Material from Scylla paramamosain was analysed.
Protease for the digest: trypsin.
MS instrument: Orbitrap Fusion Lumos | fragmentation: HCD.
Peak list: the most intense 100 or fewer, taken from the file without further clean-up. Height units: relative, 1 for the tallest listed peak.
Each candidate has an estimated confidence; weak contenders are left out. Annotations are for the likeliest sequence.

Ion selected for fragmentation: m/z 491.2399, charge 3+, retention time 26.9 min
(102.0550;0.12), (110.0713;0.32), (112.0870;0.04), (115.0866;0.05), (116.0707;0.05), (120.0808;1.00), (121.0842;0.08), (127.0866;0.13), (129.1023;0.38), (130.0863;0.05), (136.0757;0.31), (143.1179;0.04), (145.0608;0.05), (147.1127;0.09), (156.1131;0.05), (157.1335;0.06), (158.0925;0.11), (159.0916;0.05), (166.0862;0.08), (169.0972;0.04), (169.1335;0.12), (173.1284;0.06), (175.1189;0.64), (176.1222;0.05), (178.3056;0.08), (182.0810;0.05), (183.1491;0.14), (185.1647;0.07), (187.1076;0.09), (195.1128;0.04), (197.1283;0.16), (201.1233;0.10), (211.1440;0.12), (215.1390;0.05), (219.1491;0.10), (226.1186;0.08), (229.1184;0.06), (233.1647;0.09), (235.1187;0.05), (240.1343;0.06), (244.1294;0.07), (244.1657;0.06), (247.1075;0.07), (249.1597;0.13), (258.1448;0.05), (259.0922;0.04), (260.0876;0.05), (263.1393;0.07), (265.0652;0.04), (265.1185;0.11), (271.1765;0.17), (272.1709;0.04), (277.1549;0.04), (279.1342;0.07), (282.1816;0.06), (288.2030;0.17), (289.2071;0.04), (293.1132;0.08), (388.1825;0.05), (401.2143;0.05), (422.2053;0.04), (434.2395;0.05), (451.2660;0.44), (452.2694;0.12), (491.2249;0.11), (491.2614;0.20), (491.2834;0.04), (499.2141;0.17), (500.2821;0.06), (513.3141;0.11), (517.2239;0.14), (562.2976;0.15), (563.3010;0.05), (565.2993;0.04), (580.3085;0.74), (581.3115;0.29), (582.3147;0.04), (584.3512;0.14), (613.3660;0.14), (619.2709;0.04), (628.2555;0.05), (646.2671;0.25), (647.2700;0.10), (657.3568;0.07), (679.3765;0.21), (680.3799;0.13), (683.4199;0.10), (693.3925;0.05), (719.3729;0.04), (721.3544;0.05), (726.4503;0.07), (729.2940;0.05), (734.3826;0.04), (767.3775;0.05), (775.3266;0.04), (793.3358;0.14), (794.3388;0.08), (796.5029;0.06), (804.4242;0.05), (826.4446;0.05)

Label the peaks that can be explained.
y1 at 175.1189, y2 at 288.2030, y3 at 451.2660, y4 at 580.3085, y5 at 679.3765, y6 at 826.4446, b2 at 145.0608, b3 at 260.0876, b4 at 388.1825, b5 at 517.2239, b6 at 646.2671, b7 at 793.3358, y1-NH3 at 158.0925, y2-NH3 at 271.1765, y3-NH3 at 434.2395, y4-H2O at 562.2976, b5-H2O at 499.2141, b6-H2O at 628.2555, b7-H2O at 775.3266, int(VE-CO) at 201.1233, int(VE) at 229.1184, int(KE-H2O) at 240.1343, int(DK) at 244.1294, int(YI-CO) at 249.1597, int(KE) at 258.1448, int(EE) at 259.0922, int(EY-CO) at 265.1185, int(YI) at 277.1549, int(EY) at 293.1132, imm E at 102.0550, imm R-NH3 at 112.0870, imm F at 120.0808, imm Y at 136.0757, imm F isotope at 121.0842, y1 isotope at 176.1222, y2 isotope at 289.2071, y3 isotope at 452.2694, y4-H2O isotope at 563.3010, y4 isotope at 581.3115, y4 2nd isotope at 582.3147, b6 isotope at 647.2700, y5 isotope at 680.3799, b7 isotope at 794.3388

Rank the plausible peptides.
SGDKEEFVEYIR (prob. 99%)

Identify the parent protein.
6-phosphogluconate dehydrogenase, decarboxylating (O3P69_002561, A0AAW0UMH9), residues 314 to 325.